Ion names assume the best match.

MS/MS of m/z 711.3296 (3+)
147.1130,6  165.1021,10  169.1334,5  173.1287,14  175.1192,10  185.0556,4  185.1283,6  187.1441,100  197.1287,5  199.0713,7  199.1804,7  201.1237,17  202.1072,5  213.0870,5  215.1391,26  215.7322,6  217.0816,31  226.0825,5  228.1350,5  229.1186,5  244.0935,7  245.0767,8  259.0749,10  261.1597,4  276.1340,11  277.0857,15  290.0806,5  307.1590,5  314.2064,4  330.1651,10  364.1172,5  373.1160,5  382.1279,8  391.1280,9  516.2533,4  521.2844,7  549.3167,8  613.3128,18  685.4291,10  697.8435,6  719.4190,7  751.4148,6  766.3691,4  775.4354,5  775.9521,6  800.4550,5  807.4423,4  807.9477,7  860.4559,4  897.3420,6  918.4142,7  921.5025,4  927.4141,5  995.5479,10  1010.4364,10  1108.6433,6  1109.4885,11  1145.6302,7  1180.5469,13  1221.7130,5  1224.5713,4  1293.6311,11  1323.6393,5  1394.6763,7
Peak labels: {"382.1279": "y3", "215.1391": "b2", "330.1651": "b3", "1224.5713": "b11", "1323.6393": "b12", "1394.6763": "b13", "697.8435": "b13++", "217.0816": "y2-H2O", "364.1172": "y3-H2O", "197.1287": "b2-H2O", "187.1441": "a2", "373.1160": "internal NEM[Oxidation]-H2O", "391.1280": "internal NEM[Oxidation]"}
Rank 1: TLDEDSIEAHLVAINEM[Oxidation]ES
Posterior probability: 90%
Elemental formula: C88H142N22O37S | Theoretical neutral mass: 2130.9627 Da | Backbone bonds with an ion: 6 of 18 | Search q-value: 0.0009 | Source protein: Proteasome subunit alpha type (Esi_0188_0013, D7FPB2) | Species: Ectocarpus siliculosus | Measured neutral mass: 2130.967 Da | Stretches of unproven order: T1-L2, E4-L11, I14-E16, M17-S19

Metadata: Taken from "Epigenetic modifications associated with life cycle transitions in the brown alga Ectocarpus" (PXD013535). The sample derives from Ectocarpus siliculosus. Experimental condition: strain: Ec32; material: histones from isolated nuclei; extract: acid-extracted histones, SDS-PAGE gel band, protease digest. Protein cleavage by trypsin. Mass spectrometer: Q Exactive HF-X. Fragmentation method: HCD.